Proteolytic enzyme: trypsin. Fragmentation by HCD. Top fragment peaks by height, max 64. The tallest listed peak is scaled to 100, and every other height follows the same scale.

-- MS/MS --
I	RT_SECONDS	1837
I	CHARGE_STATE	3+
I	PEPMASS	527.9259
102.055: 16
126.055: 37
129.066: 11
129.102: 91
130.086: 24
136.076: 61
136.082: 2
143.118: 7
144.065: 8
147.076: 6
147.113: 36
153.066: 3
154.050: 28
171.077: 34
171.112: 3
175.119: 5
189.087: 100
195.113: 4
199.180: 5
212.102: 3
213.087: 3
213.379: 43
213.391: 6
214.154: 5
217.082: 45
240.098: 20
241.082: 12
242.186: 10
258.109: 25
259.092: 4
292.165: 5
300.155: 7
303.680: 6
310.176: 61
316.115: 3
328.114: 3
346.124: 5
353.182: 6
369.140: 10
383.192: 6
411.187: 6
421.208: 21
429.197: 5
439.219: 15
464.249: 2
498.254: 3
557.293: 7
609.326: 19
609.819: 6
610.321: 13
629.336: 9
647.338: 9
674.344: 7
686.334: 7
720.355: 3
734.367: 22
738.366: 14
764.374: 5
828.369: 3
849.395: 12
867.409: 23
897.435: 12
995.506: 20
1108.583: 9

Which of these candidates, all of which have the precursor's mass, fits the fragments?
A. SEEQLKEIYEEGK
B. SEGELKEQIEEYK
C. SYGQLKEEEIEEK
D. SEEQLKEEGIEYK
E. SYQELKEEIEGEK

Option: D; peptide: SEEQLKEEGIEYK. Matched fragment ions of the b and y series: 8 for A, 4 for B, 1 for C, 11 for D and 1 for E.

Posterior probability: 99%
Peak labels:
* 102.055 = imm. E
* 129.102 = y1-H2O+
* 130.086 = y1-NH3+
* 136.076 = imm. Y
* 143.118 = int(GI-CO)
* 147.076 = y2-NH3++
* 147.113 = y1+
* 171.112 = int(GI)
* 189.087 = a2+
* 217.082 = b2+
* 240.098 = int(EQ-H2O)
* 241.082 = int(EE-H2O)
* 242.186 = int(LK)
* 258.109 = int(EQ)
* 259.092 = int(EE)
* 292.165 = y2-H2O+
* 300.155 = int(EGI)
* 310.176 = y2+
* 316.115 = int(EEG)
* 328.114 = b3-H2O+
* 346.124 = b3+
* 421.208 = y3-H2O+
* 429.197 = int(EEGI)
* 439.219 = y3+
* 498.254 = y8++
* 609.326 = y5+
* 609.819 = y10-H2O++
* 674.344 = y11-H2O++
* 720.355 = y6-H2O+
* 738.366 = y6+
* 849.395 = y7-H2O+
* 867.409 = y7+
* 995.506 = y8+
* 1108.583 = y9+